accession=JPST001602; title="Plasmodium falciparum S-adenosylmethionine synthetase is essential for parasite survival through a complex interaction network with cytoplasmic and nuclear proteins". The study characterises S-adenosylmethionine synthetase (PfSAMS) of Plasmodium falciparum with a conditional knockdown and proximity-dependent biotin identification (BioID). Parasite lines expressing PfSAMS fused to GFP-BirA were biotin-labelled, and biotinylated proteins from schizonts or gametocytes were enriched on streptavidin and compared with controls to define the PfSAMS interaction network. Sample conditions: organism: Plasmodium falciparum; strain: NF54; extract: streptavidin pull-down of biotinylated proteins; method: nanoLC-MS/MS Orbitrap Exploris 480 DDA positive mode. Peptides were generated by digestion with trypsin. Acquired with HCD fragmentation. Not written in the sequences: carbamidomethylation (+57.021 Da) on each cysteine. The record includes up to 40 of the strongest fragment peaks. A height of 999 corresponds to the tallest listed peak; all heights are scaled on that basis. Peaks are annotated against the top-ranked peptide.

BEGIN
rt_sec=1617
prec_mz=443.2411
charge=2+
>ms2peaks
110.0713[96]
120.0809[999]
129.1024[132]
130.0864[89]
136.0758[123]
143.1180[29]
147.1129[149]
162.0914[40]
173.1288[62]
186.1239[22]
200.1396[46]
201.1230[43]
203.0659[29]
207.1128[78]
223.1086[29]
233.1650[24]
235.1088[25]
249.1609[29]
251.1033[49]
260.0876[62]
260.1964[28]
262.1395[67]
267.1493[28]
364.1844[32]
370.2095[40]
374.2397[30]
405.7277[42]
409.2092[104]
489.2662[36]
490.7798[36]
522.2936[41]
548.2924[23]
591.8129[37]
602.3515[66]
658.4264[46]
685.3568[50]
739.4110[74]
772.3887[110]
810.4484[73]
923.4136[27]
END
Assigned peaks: 147.1129 y1 | 262.1395 y2 | 409.2092 y3 | 522.2936 y4 | 685.3568 y5 | 772.3887 y6 | 201.1230 b2 | 364.1844 b3 | 129.1024 y1-H2O | 130.0864 y1-NH3 | 173.1288 a2 | 223.1086 int. SY-CO | 251.1033 int. SY | 120.0809 F immonium | 136.0758 Y immonium
Proposed peptides:
#1 ISYIFDK (very strong, 99%)
Monoisotopic mass: 884.4644 Da | Error: +3.7 ppm | Bond coverage: 6 of 6 | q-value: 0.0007 | Precursor neutral mass: 884.468 Da